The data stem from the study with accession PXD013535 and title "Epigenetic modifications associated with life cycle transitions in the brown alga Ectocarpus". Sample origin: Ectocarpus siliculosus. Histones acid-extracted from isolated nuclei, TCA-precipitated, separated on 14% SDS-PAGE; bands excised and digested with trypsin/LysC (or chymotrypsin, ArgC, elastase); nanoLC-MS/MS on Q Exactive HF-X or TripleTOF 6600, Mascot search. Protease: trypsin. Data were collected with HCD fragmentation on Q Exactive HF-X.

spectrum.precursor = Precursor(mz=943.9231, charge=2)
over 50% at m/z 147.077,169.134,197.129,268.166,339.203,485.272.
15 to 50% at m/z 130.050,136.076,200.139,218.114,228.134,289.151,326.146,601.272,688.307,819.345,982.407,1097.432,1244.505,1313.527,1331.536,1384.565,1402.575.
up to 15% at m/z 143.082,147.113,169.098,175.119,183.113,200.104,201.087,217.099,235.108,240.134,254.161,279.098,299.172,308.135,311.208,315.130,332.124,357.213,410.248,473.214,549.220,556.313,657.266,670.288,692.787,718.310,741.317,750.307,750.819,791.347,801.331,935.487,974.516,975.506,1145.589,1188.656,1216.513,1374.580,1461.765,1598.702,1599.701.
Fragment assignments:
| m/z | ion |
|---|---|
| 130.05 | y1-NH3 |
| 136.08 | Y immonium |
| 143.08 | int(AA) |
| 147.08 | y1 |
| 169.10 | int(AP) |
| 169.13 | int(PV-CO) |
| 197.13 | int(PV) |
| 200.10 | y2-H2O |
| 201.09 | y2-NH3 |
| 217.10 | int(FS-H2O) |
| 218.11 | y2 |
| 235.11 | int(FS) |
| 268.17 | int(APV) |
| 279.10 | int(YD) |
| 289.15 | y3 |
| 308.14 | b3-H2O |
| 326.15 | b3 |
| 339.20 | int(APVA) |
| 473.21 | b4 |
| 485.27 | y5 |
| 549.22 | b9^2 |
| 556.31 | y6 |
| 601.27 | b5 |
| 657.27 | b11-H2O^2 |
| 670.29 | b6-H2O |
| 688.31 | b6 |
| 692.79 | b12-H2O^2 |
| 741.32 | b13-H2O^2 |
| 791.35 | a7 |
| 801.33 | b7-H2O |
| 819.35 | b7 |
| 982.41 | b8 |
| 1097.43 | b9 |
| 1216.51 | a10 |
| 1244.51 | b10 |
| 1313.53 | b11-H2O |
| 1331.54 | b11 |
| 1374.58 | a12 |
| 1384.57 | b12-H2O |
| 1402.58 | b12 |
| 1598.70 | b14 |
| 1599.70 | b14+i |
Call: TSHFQSMYDFSAPVAAQ
Chance of being right: 99%
Error: +0.6 ppm | Explained intensity: 85% | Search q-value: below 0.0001 | From protein: carbonic anhydrase (Esi_0368_0022, D8LLJ1) | Protein positions: 377-393 | Neutral mass: 1885.832 Da | Order not fixed by the main ion series: T1-H3, P13-V14